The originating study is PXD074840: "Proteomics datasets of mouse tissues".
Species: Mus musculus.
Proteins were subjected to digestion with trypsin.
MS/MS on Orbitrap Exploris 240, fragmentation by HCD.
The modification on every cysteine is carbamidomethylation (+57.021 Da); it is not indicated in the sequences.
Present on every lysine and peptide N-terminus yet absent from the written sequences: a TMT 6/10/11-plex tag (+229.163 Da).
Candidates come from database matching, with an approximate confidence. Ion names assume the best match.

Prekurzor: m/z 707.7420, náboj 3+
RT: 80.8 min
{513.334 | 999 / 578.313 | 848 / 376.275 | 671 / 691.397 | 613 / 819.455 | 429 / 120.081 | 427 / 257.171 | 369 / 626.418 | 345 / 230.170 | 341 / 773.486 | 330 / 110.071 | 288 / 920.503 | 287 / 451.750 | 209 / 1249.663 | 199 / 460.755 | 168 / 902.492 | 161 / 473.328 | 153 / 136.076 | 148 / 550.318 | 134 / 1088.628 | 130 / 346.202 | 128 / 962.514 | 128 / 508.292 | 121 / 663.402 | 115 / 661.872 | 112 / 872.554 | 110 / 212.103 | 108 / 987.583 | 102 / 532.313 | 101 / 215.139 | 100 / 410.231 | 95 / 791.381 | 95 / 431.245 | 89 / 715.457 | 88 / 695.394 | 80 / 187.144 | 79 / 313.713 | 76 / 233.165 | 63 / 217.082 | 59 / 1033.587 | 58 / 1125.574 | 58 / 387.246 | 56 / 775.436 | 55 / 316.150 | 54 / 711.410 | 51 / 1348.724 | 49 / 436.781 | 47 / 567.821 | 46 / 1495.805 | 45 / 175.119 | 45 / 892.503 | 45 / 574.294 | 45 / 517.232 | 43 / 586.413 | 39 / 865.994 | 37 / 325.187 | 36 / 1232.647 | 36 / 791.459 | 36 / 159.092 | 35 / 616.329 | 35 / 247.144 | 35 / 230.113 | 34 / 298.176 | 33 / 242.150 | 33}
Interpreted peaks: 376.28 y(1) +K | 513.33 y(2) +H | 257.17 y(2)++ | 626.42 y(3) +I | 313.71 y(3)++ | 773.49 y(4) +F | 387.25 y(4)++ | 872.55 y(5) +V | 436.78 y(5)++ | 987.58 y(6) +D | 1088.63 y(7) +T | 431.25 b(3) +GSG | 578.31 b(4) +F | 691.40 b(5) +I | 819.46 b(6) +Q | 920.50 b(7) +T | 1033.59 b(8) +L | 1249.66 b(10) +TD | 1348.72 b(11) +V | 1495.81 b(12) +F | 865.99 y(13)-NH3++ | 902.49 b(7)-H2O | 550.32 a(4) | 663.40 a(5) | 791.46 a(6) | 892.50 a(7) | 187.14 internal TL-CO | 212.10 internal QT-H2O | 215.14 internal TL | 217.08 internal TD | 230.11 internal QT | 242.15 internal IQ | 247.14 internal VF | 316.15 internal TDV | 110.07 immonium H | 120.08 immonium F | 230.17 cleaved tag
First choice: GSGFIQTLTDVFIHK
Certainty: 0.99
Other contenders: none
Mods: only the fixed ones
Elemental formula: C93[13C]8H159N21[15N]2O26
Error: +0.3 ppm
Intensity explained: 78%
Protein's organism: Mus musculus
Order not fixed by the main ion series: G1-G3